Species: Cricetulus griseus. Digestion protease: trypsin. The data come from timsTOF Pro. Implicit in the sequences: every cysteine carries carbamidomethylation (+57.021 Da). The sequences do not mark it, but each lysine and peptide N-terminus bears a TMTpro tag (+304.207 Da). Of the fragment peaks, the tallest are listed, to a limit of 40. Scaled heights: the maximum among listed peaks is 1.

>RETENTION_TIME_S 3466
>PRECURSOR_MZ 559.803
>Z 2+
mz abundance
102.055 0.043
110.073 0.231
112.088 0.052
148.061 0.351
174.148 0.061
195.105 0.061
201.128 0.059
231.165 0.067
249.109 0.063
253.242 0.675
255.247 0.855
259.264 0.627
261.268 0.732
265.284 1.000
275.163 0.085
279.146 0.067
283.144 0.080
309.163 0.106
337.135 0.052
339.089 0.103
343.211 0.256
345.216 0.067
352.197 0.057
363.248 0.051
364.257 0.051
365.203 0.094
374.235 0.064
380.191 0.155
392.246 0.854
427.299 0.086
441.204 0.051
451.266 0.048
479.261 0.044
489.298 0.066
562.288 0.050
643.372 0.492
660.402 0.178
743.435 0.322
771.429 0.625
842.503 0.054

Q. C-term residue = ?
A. Glutamate [E].

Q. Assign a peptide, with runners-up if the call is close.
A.
  SPPGQVTE [near certain, 99%]

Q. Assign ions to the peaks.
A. 102.055: E immonium, 148.061: y1, 249.109: y2, 380.191: internal-PPGQ, 392.246: b1, 479.261: internal-PPGQV, 489.298: b2, 643.372: b4, 743.435: a5, 771.429: b5

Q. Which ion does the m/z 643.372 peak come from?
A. The identity of the m/z 643.372 peak is b4: the first 4 residues (SPPG), charge 1+.

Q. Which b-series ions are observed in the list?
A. b1, b2, b4 and b5.

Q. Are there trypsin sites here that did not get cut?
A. It has none.